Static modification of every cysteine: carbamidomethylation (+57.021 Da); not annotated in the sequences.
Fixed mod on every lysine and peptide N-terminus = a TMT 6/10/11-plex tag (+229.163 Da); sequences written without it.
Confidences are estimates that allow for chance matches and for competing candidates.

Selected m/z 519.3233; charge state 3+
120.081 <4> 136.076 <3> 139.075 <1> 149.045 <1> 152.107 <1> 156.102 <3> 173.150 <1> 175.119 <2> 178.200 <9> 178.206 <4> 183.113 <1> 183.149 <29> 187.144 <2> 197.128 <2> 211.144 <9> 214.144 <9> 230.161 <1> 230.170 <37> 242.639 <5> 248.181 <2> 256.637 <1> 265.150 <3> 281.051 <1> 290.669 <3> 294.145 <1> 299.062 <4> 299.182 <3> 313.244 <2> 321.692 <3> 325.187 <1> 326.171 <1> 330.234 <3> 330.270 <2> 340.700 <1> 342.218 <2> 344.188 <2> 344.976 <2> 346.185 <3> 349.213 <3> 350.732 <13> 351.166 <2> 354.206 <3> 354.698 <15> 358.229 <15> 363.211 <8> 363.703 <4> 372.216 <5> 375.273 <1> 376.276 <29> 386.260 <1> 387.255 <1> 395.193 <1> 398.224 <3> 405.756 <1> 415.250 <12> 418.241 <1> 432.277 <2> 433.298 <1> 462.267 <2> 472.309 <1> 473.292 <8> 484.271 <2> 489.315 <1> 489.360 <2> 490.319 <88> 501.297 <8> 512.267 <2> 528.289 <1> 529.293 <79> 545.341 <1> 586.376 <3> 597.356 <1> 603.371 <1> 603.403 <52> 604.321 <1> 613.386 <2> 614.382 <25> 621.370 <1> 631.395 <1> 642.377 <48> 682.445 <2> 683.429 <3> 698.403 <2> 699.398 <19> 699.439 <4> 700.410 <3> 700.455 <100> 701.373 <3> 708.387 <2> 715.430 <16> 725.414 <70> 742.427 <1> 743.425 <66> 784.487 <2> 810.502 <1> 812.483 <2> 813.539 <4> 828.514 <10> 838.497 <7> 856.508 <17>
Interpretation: QGNLTLPLNK (secure)
Formula: C64[13C]8H124N16[15N]2O19
Calculated monoisotopic mass: 1554.9499 Da
Precursor mass error: -1.2 ppm
Matched intensity: 80%
Bonds covered: 9 of 9
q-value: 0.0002
From protein: NAD kinase 2, mitochondrial (Nadk2, Q8C5H8)
Residues: 351-360
Protein's organism: Mus musculus
Neutral mass: 1554.948 Da
Residues the ladder does not order: none
Assigned peaks: y1 at 376.276; y2 at 490.319; y3 at 603.403; y4 at 700.455; y4²⁺ at 350.732; y5 at 813.539; b1 at 358.229; b2 at 415.250; b3 at 529.293; b4 at 642.377; b5 at 743.425; b6 at 856.508; y2-H2O at 472.309; y2-NH3 at 473.292; y3-NH3 at 586.376; y4-H2O at 682.445; y4-NH3 at 683.429; y4-NH3²⁺ at 342.218; b2-NH3 at 398.224; b3-NH3 at 512.267; b5-H2O at 725.414; b6-H2O at 838.497; a1 at 330.234; a2 at 387.255; a3 at 501.297; a4 at 614.382; a5 at 715.430; a6 at 828.514; internal LP-CO at 183.149; internal LP at 211.144; internal PLN at 325.187; whole tag at 230.170

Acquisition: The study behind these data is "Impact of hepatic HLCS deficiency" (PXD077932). Origin (species): Mus musculus. Sample details: run type: fraction series; material: liver; genotype: Hlcs floxed; time: 24 h fasted; tmt mix: eGFP-injected control and iCre-injected Hlcs liver knockout; fraction: 11. The protease here was trypsin. Fragment spectra were generated by HCD and measured on Orbitrap Fusion Lumos.